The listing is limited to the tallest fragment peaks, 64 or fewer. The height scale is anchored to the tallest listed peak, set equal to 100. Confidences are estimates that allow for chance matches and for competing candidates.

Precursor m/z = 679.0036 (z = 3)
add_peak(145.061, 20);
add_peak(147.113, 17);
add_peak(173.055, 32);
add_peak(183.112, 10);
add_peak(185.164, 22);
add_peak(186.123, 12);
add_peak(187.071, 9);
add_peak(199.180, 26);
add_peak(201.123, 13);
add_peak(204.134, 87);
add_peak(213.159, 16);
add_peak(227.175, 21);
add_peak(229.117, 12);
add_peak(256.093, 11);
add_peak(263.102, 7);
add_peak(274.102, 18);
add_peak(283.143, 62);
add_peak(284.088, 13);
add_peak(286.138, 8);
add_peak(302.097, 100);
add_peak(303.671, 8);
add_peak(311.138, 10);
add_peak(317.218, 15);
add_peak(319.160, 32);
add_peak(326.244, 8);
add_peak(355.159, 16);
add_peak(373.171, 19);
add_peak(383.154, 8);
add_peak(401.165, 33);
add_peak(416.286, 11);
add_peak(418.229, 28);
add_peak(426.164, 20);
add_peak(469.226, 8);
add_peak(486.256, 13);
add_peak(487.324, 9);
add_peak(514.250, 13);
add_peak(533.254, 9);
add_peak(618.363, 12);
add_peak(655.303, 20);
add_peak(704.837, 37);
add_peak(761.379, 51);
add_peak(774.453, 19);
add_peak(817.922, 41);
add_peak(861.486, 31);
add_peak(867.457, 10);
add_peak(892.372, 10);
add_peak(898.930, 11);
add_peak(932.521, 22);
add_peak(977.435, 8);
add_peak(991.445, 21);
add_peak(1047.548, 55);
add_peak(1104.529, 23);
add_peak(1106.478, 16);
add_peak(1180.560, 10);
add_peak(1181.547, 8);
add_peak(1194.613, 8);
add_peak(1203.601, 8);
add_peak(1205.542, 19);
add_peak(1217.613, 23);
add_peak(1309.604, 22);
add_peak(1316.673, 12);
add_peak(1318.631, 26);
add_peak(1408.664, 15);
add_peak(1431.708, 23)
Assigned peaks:
m/z 147.113: y1
m/z 204.134: y2
m/z 319.160: y3
m/z 418.229: y4
m/z 533.254: y5
m/z 1180.560: y10
m/z 1309.604: y11
m/z 655.303: y11 2+
m/z 1408.664: y12
m/z 704.837: y12 2+
m/z 761.379: y13 2+
m/z 817.922: y14 2+
m/z 867.457: y15 2+
m/z 173.055: b2
m/z 302.097: b3
m/z 401.165: b4
m/z 514.250: b5
m/z 186.123: y2-H2O
m/z 284.088: b3-H2O
m/z 383.154: b4-H2O
m/z 145.061: a2
m/z 274.102: a3
m/z 373.171: a4
m/z 486.256: a5
m/z 185.164: int(VL-CO)
m/z 187.071: int(GE)
m/z 199.180: int(LL-CO)
m/z 201.123: int(EV-CO)
m/z 213.159: int(VL)
m/z 227.175: int(LL)
m/z 229.117: int(EV)
m/z 286.138: int(GEV)
m/z 326.244: int(VLL)
Potential peptides: {"N[Deamidated]GEVLLVENTRFEDVDGK": "98%"}
Calculated mass: 2033.9906 Da; Precursor error: -0.8 ppm; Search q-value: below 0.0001; Source protein: Phosphoglycerate kinase (pgk, Q8DVV2); Location: 109-126; Organism: Streptococcus mutans

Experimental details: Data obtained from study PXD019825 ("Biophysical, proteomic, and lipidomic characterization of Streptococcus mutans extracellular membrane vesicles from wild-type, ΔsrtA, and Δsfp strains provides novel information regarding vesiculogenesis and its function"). Sample: Streptococcus mutans serotype C. Experimental condition: material: cytoplasmic membrane; medium: Terleckyj defined medium; genotype: wild type. The protein sample was treated with trypsin for digestion. The data come from Q Exactive HF.